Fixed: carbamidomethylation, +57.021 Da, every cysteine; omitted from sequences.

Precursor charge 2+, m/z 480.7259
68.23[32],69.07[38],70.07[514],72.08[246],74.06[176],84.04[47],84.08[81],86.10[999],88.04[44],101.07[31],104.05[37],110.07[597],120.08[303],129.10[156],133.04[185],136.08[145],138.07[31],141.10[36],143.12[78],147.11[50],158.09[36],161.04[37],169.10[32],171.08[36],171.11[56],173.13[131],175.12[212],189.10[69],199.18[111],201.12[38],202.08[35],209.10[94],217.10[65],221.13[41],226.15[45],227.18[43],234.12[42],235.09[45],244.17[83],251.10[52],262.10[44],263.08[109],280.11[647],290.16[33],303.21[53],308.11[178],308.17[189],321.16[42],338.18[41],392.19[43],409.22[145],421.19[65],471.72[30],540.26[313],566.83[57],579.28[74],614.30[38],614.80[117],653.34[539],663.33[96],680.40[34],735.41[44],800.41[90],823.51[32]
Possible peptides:
#1 CFLMAYR 0.99
Mods: only the fixed ones
Formula: C43H65N11O10S2
Bond coverage: 6 of 6
Neutral mass: 959.437 Da
Residues whose order the peaks leave open: none
Ions assigned: [(86.10, "L/I immonium"), (280.11, "a2"), (653.34, "y5"), (540.26, "y4"), (120.08, "F immonium"), (175.12, "y1"), (133.04, "a1"), (308.11, "b2"), (409.22, "y3"), (136.08, "Y immonium"), (800.41, "y6"), (421.19, "b3"), (392.19, "y3-NH3"), (321.16, "y2-NH3"), (338.18, "y2"), (104.05, "M immonium"), (158.09, "y1-NH3"), (471.72, "prec-H2O^2+")]

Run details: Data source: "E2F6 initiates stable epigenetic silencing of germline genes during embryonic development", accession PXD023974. Biological source: Mus musculus. Sample details: strain: E14TG2a embryonic stem cells; material: nuclear extract; genotype: control (no tagged E2F6); treatment: anti-HA immunoprecipitation. Source instrument: Q Exactive Plus.